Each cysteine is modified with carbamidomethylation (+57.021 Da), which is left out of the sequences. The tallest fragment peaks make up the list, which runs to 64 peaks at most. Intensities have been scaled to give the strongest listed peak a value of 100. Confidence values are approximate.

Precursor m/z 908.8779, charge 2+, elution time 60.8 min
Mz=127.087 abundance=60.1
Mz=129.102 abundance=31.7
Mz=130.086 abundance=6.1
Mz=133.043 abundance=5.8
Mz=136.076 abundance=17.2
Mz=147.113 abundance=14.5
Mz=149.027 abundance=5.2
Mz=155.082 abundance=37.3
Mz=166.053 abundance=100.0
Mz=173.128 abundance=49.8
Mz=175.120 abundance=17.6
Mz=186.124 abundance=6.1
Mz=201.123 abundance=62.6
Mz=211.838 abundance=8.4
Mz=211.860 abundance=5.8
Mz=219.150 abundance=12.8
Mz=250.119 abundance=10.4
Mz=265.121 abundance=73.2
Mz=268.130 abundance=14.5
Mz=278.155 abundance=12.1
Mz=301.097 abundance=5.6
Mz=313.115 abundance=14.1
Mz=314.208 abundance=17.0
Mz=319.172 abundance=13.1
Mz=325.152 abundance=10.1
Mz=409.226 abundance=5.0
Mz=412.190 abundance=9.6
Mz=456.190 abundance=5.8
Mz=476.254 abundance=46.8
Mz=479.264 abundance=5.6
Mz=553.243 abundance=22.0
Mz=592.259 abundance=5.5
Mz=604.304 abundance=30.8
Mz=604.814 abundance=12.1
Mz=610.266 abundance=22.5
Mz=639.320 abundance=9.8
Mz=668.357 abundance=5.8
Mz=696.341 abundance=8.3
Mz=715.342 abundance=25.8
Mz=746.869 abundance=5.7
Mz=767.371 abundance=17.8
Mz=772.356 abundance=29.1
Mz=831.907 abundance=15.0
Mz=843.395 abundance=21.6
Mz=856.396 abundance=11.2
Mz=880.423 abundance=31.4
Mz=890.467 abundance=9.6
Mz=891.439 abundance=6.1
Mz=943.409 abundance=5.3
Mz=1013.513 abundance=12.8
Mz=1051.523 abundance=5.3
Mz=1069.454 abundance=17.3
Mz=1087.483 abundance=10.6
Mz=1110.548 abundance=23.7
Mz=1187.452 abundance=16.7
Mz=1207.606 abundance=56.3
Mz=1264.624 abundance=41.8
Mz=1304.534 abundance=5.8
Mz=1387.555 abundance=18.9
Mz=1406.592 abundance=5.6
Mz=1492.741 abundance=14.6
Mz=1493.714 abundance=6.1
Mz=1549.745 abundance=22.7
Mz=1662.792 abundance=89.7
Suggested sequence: TVLMNHCSGSCGTFVM(ox), probability 0.99
Modifications: oxidation on M16
Formula: C73H117N21O25S4
Precursor error: +0.0 ppm
Share of listed intensity explained: 30%
Bonds covered: 10 of 15
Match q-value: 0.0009
Observed mass: 1815.741 Da
Specificity: one end was not made by the enzyme
Order taken from the database: T1-V2, M4-H6, G9-S10, C11-G12
Ions assigned:
imm C(cam)	133.043
y1	166.053
a2	173.128
b2	201.123
y2	265.121
b3	314.208
y3	412.190
a6	668.357
b6	696.341
b7	856.396
b8	943.409
b10-H2O	1069.454
b10	1087.483
b12	1304.534
b13-H2O	1387.555

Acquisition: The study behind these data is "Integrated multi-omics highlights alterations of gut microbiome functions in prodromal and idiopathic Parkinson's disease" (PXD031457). Experimental condition: organism: human gut metagenome; material: feces. Digestion was done with trypsin. Instrument for these spectra: Q Exactive HF.